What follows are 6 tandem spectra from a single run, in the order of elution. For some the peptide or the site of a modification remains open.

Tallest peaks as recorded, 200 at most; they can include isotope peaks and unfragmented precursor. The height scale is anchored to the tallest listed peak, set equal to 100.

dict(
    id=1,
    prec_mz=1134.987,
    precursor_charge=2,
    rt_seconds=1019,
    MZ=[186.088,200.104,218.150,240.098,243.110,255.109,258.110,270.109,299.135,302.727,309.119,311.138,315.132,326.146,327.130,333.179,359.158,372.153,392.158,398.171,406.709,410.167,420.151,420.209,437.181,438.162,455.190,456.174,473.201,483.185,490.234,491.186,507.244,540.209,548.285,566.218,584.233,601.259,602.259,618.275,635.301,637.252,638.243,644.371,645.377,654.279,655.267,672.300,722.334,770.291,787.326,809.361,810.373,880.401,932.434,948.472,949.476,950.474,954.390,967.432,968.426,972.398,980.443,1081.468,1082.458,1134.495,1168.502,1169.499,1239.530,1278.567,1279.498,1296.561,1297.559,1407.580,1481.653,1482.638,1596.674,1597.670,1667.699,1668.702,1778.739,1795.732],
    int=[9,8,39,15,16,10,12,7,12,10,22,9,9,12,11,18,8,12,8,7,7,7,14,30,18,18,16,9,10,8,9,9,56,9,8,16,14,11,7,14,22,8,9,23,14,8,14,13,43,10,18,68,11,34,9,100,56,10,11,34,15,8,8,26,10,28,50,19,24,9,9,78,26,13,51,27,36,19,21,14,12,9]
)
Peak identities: 218.150 is y2 +AK | 333.179 is y3 +D | 420.209 is y4 +S | 507.244 is y5 +S | 635.301 is y6 +Q | 722.334 is y7 +S | 809.361 is y8 +S | 880.401 is y9 +A | 967.432 is y10 +S | 1081.468 is y11 +N | 1168.502 is y12 +S | 1239.530 is y13 +A | 1296.561 is y14 +G | 1481.653 is y16 +GQ | 1596.674 is y17 +D | 1667.699 is y18 +A | 186.088 is b2 +AN | 243.110 is b3 +G | 473.201 is b5 +TE | 601.259 is b6 +Q | 672.300 is b7 +A | 787.326 is b8 +D | 972.398 is b10 +GQ | 618.275 is y6-NH3 | 1278.567 is y14-H2O | 1407.580 is y15-NH3 | 1778.739 is y19-NH3 | 326.146 is b4-H2O | 327.130 is b4-NH3 | 455.190 is b5-H2O | 456.174 is b5-NH3 | 584.233 is b6-NH3 | 654.279 is b7-H2O | 655.267 is b7-NH3 | 770.291 is b8-NH3 | 954.390 is b10-H2O | 1082.458 is b12-H2O | 200.104 is int(QA) | 240.098 is int(EQ-H2O) | 258.110 is int(EQ) | 315.132 is int(QAD) | 359.158 is int(TEQ) | 372.153 is int(QADG) | 602.259 is b6 isotope | 1169.499 is y12 isotope | 1297.559 is y14 isotope | 1597.670 is y17 isotope | 1668.702 is y18 isotope
Sequences that fit: {"ANGTEQADGQGASNSASSQSSDAK as its M+1 isotope": "confident, 99%"}
Modified residues: none
Calculated monoisotopic mass: 2266.9534 Da
Share of listed intensity explained: 65%

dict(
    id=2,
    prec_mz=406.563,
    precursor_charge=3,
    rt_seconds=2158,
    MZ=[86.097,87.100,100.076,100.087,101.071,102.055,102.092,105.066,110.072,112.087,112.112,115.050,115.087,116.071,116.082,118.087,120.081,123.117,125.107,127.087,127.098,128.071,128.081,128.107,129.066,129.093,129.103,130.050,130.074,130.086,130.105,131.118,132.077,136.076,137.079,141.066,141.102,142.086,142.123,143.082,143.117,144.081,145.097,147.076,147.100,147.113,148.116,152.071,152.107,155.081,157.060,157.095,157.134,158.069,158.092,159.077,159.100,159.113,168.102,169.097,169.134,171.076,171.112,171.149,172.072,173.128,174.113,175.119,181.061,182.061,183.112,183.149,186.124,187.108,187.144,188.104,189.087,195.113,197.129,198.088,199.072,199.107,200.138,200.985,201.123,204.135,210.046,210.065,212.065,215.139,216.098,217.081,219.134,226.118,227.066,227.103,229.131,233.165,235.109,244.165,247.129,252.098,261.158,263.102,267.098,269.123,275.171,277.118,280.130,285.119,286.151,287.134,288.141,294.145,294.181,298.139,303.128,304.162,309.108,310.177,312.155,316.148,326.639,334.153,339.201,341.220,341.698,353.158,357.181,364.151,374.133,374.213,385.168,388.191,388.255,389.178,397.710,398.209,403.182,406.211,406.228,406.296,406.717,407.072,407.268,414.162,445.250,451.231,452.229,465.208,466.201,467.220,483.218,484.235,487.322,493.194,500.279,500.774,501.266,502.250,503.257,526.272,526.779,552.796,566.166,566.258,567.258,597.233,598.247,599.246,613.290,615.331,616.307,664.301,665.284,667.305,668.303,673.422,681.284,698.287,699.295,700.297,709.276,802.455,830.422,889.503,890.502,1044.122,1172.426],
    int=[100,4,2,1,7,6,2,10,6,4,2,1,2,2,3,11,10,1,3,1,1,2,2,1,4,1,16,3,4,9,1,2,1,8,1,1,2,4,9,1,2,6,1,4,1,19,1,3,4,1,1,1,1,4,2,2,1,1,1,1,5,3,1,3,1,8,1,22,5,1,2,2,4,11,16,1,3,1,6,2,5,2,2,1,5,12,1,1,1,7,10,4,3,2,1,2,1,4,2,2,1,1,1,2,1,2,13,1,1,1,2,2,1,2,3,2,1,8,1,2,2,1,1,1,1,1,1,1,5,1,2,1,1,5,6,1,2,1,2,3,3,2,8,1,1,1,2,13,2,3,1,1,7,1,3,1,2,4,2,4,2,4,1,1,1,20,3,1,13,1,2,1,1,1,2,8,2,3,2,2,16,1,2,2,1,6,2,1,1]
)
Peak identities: 147.113 is y1 +K | 204.135 is y2 +G | 275.171 is y3 +A | 388.255 is y4 +I | 487.322 is y5 +V | 244.165 is y5^2 | 673.422 is y6 +K(+58.01) | 889.503 is y8 +SE | 445.250 is y8^2 | 552.796 is y10^2 +SQ | 201.123 is b2 +IS | 830.422 is b7 | 129.103 is y1-H2O | 130.086 is y1-NH3 | 186.124 is y2-H2O | 187.108 is y2-NH3 | 500.279 is y9-H2O^2 | 500.774 is y9-NH3^2 | 183.112 is b2-H2O | 312.155 is b3-NH3 | 357.181 is b6-H2O^2 | 173.128 is a2 | 285.119 is int(SQS-H2O) | 303.128 is int(SQS) | 341.220 is int(VIAG) | 385.168 is int(SEK(+58.01)-H2O) | 403.182 is int(SEK(+58.01)) | 502.250 is int(SEK(+58.01)V) | 86.097 is imm. L/I | 101.071 is imm. Q | 102.055 is imm. E | 87.100 is imm. L/I isotope | 148.116 is y1 isotope | 503.257 is int(SEK(+58.01)V) isotope | 890.502 is y8 isotope
Sequences that fit: {"ISQSEK(+58.01)VIAGK": "leaning, 75%"}

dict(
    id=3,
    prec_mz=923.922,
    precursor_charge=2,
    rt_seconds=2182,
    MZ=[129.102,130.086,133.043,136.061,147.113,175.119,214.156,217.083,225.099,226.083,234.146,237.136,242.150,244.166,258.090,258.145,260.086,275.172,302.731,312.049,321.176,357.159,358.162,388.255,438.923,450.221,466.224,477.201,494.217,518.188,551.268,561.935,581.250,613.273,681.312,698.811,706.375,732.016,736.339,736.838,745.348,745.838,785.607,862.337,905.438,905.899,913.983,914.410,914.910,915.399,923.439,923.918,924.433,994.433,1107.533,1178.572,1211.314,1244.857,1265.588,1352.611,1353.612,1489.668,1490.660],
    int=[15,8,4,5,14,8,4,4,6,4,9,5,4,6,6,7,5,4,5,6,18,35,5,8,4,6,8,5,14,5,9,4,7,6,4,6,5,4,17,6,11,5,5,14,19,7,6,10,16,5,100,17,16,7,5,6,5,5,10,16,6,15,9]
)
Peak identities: 147.113 is y1 +K | 234.146 is y2 +S | 321.176 is y3 +S | 450.221 is y4 +E | 551.268 is y5 +T | 736.339 is y7 +NA | 994.433 is y9 +EE | 1107.533 is y10 +L | 1178.572 is y11 +A | 1265.588 is y12 +S | 1352.611 is y13 +S | 1489.668 is y14 +H | 745.348 is y14^2 | 258.090 is b2 +C(+57.02)P | 357.159 is b3 +V | 494.217 is b4 +H | 581.250 is b5 +S | 698.811 is b13^2 | 129.102 is y1-H2O | 130.086 is y1-NH3 | 133.043 is a1 | 466.224 is a4 | 914.410 is precursor-H2O^2 | 914.910 is precursor-NH3^2 | 217.083 is int(ES) | 225.099 is int(HS) | 237.136 is int(VH) | 358.162 is b3 isotope | 1353.612 is y13 isotope | 1490.660 is y14 isotope
Sequences that fit: {"C(+57.02)PVHSSALEENATESSK as its M+1 isotope": "confident, 99%"}
Modified residues: carbamidomethylation on C1
Calculated monoisotopic mass: 1844.8211 Da
Share of listed intensity explained: 49%

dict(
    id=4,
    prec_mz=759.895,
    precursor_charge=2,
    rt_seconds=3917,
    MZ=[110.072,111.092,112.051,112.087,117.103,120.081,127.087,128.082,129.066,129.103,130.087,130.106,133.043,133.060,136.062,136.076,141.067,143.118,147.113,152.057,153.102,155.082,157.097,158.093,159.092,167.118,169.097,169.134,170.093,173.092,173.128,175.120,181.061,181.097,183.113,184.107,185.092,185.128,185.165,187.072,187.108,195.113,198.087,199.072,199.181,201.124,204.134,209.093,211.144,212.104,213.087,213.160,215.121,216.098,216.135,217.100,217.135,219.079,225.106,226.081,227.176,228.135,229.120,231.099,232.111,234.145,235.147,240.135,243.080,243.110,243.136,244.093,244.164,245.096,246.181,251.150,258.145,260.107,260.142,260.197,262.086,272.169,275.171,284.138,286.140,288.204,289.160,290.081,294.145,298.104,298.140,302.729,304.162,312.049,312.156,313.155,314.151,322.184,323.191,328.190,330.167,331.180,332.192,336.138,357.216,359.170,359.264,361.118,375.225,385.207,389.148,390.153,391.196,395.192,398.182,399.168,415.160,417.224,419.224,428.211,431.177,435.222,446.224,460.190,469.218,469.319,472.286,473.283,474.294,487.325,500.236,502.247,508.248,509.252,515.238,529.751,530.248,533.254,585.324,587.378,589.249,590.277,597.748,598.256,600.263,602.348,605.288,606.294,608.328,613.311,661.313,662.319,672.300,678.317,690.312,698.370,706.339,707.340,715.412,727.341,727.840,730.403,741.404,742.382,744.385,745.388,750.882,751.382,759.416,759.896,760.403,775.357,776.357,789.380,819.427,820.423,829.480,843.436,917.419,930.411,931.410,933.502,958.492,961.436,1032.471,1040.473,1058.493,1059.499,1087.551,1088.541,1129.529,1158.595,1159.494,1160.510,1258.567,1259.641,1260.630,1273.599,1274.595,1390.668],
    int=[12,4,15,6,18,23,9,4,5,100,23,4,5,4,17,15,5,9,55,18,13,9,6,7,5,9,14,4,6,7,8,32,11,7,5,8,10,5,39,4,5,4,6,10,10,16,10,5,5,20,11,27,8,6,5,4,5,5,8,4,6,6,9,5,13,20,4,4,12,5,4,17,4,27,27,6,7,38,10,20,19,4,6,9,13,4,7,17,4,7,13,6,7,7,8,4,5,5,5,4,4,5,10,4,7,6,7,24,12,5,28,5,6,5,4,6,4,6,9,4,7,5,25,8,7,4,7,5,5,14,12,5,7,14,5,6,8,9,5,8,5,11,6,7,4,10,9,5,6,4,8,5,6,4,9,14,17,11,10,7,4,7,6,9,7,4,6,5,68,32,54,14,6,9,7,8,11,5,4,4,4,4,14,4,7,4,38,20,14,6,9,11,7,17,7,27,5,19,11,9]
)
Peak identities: 147.113 is y1 +K | 246.181 is y2 +V | 359.264 is y3 +I | 487.325 is y4 +Q | 602.348 is y5 +D | 730.403 is y6 +Q | 829.480 is y7 +V | 1087.551 is y9 +EE | 1158.595 is y10 +A | 1259.641 is y11 +T | 1390.668 is y12 +M | 260.142 is b2 +KM | 690.312 is b6 | 789.380 is b7 +V | 395.192 is b7^2 | 1032.471 is b9 +QD | 1160.510 is b10 +Q | 1273.599 is b11 +I | 129.103 is y1-H2O | 130.087 is y1-NH3 | 585.324 is y5-NH3 | 672.300 is b6-H2O | 678.317 is b12-NH3^2 | 662.319 is a6 | 750.882 is precursor-H2O^2 | 759.896 is precursor^2 | 130.106 is y1-H2O isotope | 751.382 is precursor-H2O^2 isotope | 760.403 is precursor^2 isotope | 1274.595 is b11 isotope
Sequences that fit: {"KMTAEEVQDQIVK": "confident, 99%"}
Modified residues: none
Calculated monoisotopic mass: 1517.7759 Da
Share of listed intensity explained: 25%

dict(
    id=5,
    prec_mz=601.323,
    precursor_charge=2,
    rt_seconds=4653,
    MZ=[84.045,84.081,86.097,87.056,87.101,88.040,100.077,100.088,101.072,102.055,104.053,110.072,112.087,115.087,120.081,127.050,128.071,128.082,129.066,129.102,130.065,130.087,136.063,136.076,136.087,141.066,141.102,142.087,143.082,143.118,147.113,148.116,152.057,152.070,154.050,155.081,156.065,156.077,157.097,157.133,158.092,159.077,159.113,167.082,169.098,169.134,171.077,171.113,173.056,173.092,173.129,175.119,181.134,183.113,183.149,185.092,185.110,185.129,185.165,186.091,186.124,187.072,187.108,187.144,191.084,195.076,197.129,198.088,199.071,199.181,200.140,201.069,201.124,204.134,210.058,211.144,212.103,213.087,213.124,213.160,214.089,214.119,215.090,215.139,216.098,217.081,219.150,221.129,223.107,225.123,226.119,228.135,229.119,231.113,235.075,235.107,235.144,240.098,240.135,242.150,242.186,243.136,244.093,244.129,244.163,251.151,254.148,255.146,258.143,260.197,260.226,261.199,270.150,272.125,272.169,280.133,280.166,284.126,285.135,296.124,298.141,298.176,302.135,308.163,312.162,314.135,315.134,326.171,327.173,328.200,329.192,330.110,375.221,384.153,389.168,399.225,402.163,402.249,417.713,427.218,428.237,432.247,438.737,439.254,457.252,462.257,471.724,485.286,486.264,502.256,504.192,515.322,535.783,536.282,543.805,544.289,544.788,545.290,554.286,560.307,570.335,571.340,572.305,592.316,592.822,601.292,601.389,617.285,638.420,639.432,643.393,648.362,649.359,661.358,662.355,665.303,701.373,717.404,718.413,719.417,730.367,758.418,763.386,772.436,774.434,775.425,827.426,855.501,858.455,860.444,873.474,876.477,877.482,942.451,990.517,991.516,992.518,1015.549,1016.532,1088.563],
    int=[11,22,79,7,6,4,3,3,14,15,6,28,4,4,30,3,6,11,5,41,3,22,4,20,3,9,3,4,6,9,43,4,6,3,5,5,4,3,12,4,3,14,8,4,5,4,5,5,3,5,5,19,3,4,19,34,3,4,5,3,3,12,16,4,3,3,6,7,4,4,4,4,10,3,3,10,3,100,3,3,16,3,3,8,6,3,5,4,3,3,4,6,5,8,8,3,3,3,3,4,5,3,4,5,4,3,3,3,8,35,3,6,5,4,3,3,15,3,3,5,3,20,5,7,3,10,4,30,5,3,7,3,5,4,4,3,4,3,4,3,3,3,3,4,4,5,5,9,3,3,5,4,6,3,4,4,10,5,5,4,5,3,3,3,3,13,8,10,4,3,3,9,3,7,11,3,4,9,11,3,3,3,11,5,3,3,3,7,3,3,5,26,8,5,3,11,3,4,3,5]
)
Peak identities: 147.113 is y1 +K | 260.197 is y2 +L | 375.221 is y3 +D | 432.247 is y4 +G | 775.425 is y7 +ITQ(+0.98) | 876.477 is y8 +T | 438.737 is y8^2 | 1088.563 is y10 +PD | 544.788 is y10^2 | 211.144 is b2 +LP | 326.171 is b3 +D | 427.218 is b4 +T | 827.426 is b8 | 942.451 is b9 +D | 129.102 is y1-H2O | 130.087 is y1-NH3 | 242.186 is y2-H2O | 858.455 is y8-H2O | 535.783 is y10-H2O^2 | 308.163 is b3-H2O | 183.149 is a2 | 298.176 is a3 | 399.225 is a4 | 592.316 is precursor-H2O^2 | 296.124 is int(PDT-H2O) | 314.135 is int(PDT) | 84.081 is imm. K-NH3 | 86.097 is imm. L/I | 88.040 is imm. D | 87.101 is imm. L/I isotope | 148.116 is y1 isotope | 261.199 is y2 isotope | 327.173 is b3 isotope | 536.282 is y10-H2O^2 isotope | 545.290 is y10^2 isotope | 592.822 is precursor-H2O^2 isotope | 877.482 is y8 isotope
Sequences that fit: {"LPDTITQ(+0.98)GDLK": "leaning, 70%"}

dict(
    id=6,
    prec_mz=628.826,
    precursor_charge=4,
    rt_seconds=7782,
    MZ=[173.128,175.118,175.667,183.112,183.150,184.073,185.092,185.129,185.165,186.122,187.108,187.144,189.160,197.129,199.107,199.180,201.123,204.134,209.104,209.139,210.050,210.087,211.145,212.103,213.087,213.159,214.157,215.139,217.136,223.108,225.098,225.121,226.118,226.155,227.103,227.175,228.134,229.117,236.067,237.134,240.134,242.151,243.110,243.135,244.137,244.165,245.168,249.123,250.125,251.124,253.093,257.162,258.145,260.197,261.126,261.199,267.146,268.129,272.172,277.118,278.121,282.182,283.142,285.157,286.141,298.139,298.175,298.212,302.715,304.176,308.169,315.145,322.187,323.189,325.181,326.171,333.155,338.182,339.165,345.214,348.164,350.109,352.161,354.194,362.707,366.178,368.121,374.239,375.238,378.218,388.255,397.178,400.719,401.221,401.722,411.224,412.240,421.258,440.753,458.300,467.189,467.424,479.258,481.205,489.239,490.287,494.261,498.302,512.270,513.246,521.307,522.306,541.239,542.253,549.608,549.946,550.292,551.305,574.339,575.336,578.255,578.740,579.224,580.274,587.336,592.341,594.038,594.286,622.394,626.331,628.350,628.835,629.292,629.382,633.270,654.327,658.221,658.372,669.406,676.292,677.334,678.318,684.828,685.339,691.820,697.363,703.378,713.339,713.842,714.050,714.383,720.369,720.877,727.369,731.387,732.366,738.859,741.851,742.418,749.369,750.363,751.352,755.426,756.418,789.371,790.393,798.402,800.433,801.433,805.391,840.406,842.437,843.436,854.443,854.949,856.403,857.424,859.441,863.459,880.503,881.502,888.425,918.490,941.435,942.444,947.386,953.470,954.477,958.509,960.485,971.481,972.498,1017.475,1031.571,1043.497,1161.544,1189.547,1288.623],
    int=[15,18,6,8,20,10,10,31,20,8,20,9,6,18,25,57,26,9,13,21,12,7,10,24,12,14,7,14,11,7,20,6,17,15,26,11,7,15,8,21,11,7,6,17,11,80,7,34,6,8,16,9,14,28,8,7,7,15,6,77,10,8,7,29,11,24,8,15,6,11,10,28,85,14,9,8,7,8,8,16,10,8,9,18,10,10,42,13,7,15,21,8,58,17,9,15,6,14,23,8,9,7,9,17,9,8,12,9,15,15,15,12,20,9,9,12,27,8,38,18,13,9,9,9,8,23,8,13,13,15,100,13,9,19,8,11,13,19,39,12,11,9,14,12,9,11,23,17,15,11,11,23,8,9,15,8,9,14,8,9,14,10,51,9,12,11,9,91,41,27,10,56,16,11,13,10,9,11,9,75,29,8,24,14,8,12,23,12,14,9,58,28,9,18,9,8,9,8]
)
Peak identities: 244.165 is y2 +PK | 345.214 is y3 +T | 458.300 is y4 +L | 587.336 is y5 +E | 658.372 is y6 +A | 755.426 is y7 +P | 378.218 is y7^2 | 918.490 is y8 +Y | 1031.571 is y9 +I | 749.369 is y13^2 | 854.443 is y15^2 +PI | 227.175 is b2 +LL | 479.258 is b4 +N(+0.98)H | 240.134 is b4^2 | 594.286 is b5 +D | 805.391 is b7 +PN | 691.820 is b12^2 | 226.155 is y2-H2O | 789.371 is b14-NH3^2 | 199.180 is a2 | 245.168 is y2 isotope | 854.949 is y15^2 isotope
Sequences that fit: {"LLN(+0.98)HDPNPIDDHVIYPAELTPK": "fairly confident, 85%"}
Modified residues: deamidation on N3
Calculated monoisotopic mass: 2511.2646 Da
Share of listed intensity explained: 13%

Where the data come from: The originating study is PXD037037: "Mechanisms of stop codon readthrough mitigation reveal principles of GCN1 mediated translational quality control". Species in the dataset: Caenorhabditis elegans and Homo sapiens. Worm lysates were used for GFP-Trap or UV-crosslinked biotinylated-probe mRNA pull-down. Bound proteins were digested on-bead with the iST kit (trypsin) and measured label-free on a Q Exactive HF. Digestion: trypsin. The fragmentation method was HCD, and the measurements were made on Q Exactive HF.